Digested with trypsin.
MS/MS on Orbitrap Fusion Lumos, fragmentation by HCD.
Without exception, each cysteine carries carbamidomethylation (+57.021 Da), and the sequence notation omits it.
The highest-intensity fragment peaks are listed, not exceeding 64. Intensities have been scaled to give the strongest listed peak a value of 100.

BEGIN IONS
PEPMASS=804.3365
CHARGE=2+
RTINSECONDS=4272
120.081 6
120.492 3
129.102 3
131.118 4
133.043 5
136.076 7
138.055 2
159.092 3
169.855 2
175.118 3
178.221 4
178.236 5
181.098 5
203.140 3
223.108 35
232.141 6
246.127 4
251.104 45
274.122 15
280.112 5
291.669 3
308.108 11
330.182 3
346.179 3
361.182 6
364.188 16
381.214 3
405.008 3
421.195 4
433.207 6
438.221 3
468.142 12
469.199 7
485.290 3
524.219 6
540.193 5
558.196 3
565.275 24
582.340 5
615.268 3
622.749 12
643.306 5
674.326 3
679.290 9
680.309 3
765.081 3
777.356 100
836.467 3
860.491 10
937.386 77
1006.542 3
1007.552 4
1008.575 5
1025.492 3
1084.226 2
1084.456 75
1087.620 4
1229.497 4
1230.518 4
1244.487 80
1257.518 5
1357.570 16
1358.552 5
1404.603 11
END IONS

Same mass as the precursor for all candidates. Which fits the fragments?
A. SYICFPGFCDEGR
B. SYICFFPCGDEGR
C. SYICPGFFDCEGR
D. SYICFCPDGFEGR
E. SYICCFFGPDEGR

Answer: D

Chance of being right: 0.99
Ion assignments:
120.081	imm(F)
133.043	imm(C(cam))
136.076	imm(Y)
175.118	y1
223.108	a2
232.141	y2
246.127	internal IC-CO
251.104	b2
274.122	internal IC
280.112	internal CF-CO
308.108	internal CF
346.179	b3-H2O
361.182	y3
364.188	b3
421.195	internal ICF
468.142	internal CFC
469.199	y8^2
524.219	b4
565.275	y5
622.749	y10^2
679.290	y11^2
680.309	y6
777.356	y7
937.386	y8
1084.456	y9
1244.487	y10
1357.570	y11